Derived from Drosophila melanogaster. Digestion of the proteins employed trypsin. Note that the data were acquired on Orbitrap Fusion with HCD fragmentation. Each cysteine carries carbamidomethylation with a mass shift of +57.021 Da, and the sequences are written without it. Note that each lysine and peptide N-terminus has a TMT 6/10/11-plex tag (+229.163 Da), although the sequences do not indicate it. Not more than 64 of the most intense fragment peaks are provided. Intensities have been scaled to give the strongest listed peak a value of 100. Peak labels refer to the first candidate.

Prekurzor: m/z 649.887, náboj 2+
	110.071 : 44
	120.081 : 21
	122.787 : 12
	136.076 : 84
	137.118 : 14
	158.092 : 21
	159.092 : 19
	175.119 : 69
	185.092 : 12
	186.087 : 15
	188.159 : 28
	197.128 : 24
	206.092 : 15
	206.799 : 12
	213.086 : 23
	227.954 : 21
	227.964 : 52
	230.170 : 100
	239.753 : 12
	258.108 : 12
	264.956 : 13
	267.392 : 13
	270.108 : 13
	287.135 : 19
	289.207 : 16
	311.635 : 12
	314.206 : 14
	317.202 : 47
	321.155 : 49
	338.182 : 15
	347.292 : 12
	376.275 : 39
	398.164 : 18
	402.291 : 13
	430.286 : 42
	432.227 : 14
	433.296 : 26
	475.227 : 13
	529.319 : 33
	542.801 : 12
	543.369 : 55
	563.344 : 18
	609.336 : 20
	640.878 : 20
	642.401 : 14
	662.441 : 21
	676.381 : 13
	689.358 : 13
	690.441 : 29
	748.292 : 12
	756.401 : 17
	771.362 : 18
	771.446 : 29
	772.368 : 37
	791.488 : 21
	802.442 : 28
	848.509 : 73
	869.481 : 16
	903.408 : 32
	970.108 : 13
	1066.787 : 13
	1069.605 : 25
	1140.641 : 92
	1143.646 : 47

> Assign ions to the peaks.
230.170 = cleaved tag | 136.076 = Imm-Y | 848.509 = b6+ | 175.119 = y1+ | 543.369 = b3+ | 321.155 = y2-NH3+ | 317.202 = b1+ | 430.286 = b2+ | 690.441 = b4+ | 120.081 = Imm-F | 158.092 = y1-NH3+ | 662.441 = a4+ | 791.488 = b5+ | 609.336 = y5+ | 640.878 = p-H2O++ | 756.401 = y6+ | 869.481 = y7+ | 289.207 = a1+ | 338.182 = y2+ | 402.291 = a2+

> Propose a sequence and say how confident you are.
  SILFTGIYR: 0.99

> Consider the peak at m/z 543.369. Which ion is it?
The ion b3+ gives the peak at m/z 543.369; it corresponds to the first 3 residues (SIL), charge 1+.

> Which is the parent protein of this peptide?
Serine protease inhibitor 88Ea (Spn88Ea, Q9VFC2), residues 412 to 420.

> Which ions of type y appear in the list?
y1, y2, y5, y6 and y7.